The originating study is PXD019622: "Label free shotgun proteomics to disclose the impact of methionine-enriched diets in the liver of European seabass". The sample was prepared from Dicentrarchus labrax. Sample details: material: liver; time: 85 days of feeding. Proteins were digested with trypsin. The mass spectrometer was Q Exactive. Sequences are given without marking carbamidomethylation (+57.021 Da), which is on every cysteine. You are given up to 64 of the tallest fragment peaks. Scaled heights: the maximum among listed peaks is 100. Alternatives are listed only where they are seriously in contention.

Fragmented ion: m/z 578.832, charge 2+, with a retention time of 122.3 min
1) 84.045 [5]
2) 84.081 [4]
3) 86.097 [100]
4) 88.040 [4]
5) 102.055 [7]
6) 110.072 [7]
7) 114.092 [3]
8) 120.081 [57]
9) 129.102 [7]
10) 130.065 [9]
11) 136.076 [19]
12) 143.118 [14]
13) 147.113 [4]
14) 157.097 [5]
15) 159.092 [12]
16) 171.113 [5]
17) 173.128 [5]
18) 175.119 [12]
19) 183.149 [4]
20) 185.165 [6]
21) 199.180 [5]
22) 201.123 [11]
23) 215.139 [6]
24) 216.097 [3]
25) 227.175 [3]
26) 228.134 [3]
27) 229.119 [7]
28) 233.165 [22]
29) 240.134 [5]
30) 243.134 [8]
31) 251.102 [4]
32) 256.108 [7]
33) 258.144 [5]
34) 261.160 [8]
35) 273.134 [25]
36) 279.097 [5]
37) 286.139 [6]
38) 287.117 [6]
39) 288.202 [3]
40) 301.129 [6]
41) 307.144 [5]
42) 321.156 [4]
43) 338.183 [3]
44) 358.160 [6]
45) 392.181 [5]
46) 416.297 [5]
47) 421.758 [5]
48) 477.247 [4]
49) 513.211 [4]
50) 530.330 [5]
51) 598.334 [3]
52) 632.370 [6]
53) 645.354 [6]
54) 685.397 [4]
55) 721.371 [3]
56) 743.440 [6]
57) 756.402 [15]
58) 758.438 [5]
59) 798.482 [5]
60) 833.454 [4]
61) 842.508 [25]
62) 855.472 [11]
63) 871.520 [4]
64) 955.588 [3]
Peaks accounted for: 175.119: y1 +R, 530.330: y4 +LLE, 645.354: y5 +D, 758.438: y6 +I, 871.520: y7 +L, 157.097: b2 +VG, 286.139: b3 +E, 129.102: a2, 258.144: a3, 84.045: imm E-H2O, 86.097: imm L/I, 88.040: imm D, 102.055: imm E
Putative peptide: VGELIDLLER (confident)
PTMs: none; Formula: C51H89N13O17; Intensity explained: 29%; Measured neutral mass: 1155.649 Da; Stretches of unproven order: V1-G2, L7-E9
Likely interfering peptide: FLYDLELPITDKIR, 3+, precursor 579.33. Ions: 261.160: b2, 288.202: y2, 416.297: y3, 632.370: y5, 842.508: y7, 955.588: y8